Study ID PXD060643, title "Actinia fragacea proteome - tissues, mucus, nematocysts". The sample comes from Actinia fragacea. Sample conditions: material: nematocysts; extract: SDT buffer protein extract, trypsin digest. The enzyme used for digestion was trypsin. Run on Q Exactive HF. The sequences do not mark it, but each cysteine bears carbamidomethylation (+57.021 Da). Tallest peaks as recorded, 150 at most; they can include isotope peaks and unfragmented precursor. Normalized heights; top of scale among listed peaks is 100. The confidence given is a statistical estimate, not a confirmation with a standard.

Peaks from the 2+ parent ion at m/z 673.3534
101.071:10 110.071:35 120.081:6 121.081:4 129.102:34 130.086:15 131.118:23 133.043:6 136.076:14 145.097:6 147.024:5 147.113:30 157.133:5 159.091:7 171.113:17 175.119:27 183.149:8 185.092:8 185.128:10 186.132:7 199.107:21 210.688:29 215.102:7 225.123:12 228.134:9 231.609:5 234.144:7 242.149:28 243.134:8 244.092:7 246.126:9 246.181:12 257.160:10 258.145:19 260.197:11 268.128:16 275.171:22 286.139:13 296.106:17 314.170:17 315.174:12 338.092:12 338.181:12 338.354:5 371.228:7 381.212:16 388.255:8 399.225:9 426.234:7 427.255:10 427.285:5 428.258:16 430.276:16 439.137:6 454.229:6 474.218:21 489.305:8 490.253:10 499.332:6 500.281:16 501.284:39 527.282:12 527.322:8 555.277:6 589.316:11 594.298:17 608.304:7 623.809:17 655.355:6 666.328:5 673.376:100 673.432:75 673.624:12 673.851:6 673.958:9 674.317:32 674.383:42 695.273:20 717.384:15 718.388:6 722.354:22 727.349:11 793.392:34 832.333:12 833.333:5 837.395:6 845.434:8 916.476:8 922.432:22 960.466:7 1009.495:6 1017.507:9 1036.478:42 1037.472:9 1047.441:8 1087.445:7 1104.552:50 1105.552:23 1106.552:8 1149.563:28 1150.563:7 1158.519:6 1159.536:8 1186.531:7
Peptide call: LQSTAQQVDDLK - confident
Intensity explained: 19%
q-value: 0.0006
From protein: LOW QUALITY PROTEIN: dynein beta chain, ciliary-like (LOC116291215, A0A6P8HER0)
Position in protein: 3047-3058
Stretches of unproven order: L1-Q2
Fragment assignments:
immonium Q: 101.071
y1-H2O: 129.102
y1-NH3: 130.086
y1: 147.113
b2-NH3: 225.123
b2: 242.149
y2: 260.197
y4: 490.253
y5: 589.316
y11-NH3^2: 608.304
y6: 717.384
y6 iso1: 718.388
y7: 845.434
y8: 916.476
y9: 1017.507
y10: 1104.552
y10 iso1: 1105.552
y10 iso2: 1106.552
Likely co-fragmented peptide: TPLNEAQANYAR (2+), giving y1 175.119, b2 199.107, b4 426.234, b5 555.277, y5 594.298, y6 722.354, y7 793.392, y8 922.432, y9 1036.478, y10 1149.563